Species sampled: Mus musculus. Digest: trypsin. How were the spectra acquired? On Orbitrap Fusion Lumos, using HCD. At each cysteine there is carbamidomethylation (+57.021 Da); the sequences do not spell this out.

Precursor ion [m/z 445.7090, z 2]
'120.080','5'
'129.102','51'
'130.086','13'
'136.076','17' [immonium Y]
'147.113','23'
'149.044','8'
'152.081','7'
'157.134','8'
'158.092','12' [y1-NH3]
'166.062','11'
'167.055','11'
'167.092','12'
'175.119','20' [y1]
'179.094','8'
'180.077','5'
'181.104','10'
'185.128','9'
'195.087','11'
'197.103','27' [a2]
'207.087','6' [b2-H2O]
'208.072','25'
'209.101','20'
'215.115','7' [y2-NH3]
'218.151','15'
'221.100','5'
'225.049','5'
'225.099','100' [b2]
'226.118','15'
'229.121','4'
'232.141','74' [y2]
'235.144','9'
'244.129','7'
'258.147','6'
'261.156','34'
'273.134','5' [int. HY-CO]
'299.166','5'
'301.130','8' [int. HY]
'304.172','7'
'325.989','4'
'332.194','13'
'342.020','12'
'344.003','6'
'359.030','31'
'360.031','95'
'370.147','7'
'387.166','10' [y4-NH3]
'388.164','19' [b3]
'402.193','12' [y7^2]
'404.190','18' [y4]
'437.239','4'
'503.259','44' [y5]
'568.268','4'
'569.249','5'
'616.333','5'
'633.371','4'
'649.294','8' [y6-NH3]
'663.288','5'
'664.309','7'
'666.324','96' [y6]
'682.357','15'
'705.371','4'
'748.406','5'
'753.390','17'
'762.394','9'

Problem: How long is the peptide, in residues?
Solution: Length: 8 residues.

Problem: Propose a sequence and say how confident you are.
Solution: {"SHYVGDGR": "secure, 99%"}

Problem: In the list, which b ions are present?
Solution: b2 and b3.

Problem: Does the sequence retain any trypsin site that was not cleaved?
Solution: No missed cleavages.

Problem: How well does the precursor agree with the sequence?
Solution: Referenced to the computed m/z of 445.7094, the error is -0.9 ppm.

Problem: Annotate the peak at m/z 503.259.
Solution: Assignment for m/z 503.259: y5, i.e. the last 5 residues (VGDGR), charge 1+.